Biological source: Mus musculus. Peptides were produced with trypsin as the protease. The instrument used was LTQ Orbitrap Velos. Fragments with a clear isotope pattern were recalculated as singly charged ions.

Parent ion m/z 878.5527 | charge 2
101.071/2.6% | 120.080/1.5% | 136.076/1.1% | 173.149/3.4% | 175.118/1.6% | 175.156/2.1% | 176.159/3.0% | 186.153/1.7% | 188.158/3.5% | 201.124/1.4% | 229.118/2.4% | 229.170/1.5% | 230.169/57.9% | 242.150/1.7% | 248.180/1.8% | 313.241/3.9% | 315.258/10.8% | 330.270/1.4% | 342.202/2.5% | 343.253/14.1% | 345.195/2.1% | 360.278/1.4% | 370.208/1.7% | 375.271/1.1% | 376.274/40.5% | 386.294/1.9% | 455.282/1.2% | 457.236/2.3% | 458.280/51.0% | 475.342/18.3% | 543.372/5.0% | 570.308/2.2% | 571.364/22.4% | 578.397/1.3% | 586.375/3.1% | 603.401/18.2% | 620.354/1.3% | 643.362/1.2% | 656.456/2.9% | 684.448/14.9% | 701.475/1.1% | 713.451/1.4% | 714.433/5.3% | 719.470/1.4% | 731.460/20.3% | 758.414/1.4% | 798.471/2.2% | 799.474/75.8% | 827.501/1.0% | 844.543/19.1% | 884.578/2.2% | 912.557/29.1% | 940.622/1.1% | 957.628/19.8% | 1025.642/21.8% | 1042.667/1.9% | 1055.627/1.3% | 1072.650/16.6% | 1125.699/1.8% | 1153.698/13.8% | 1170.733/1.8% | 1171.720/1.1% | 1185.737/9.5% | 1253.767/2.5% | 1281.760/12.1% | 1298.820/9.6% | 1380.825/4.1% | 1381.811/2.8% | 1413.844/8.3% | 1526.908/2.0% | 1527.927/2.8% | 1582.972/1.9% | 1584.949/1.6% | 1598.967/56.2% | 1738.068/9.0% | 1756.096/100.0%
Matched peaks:
* 376.274 = y_1 +K[TMT6plex]
* 475.342 = y_2 +V
* 603.401 = y_3 +Q
* 731.460 = y_4 +Q
* 844.543 = y_5 +L
* 957.628 = y_6 +I
* 1072.650 = y_7 +D
* 1185.737 = y_8 +L
* 1298.820 = y_9 +L
* 1413.844 = y_10 +D
* 343.253 = b_1 +[TMT6plex]-L
* 458.280 = b_2 +D
* 571.364 = b_3 +L
* 684.448 = b_4 +L
* 799.474 = b_5 +D
* 912.557 = b_6 +I
* 1025.642 = b_7 +L
* 1153.698 = b_8 +Q
* 1281.760 = b_9 +Q
* 1380.825 = b_10 +V
* 586.375 = y_3-17
* 713.451 = y_4-18
* 714.433 = y_4-17
* 1055.627 = y_7-17
* 315.258 = a_1
* 543.372 = a_3
* 656.456 = a_4
* 1125.699 = a_8
* 1253.767 = a_9
* 1756.096 = prec
* 201.124 = int. DL-28
* 229.118 = int. DL
* 242.150 = int. LQ
* 342.202 = int. DLL
* 370.208 = int. LQQ
* 455.282 = int. LLDI
* 101.071 = Imm-Q
* 230.169 = tag ion
Peptide: [TMT6plex]-LDLLDILQQVK[TMT6plex] (99%)
Modifications: a TMT 6/10/11-plex tag on the N-terminus and a TMT 6/10/11-plex tag on K11
Elemental formula: C75[13C]8H144N16[15N]2O22
Calculated monoisotopic mass: 1755.0912 Da
Matched intensity: 83%
Backbone bonds with an ion: 10 of 10
Taxon: Mus musculus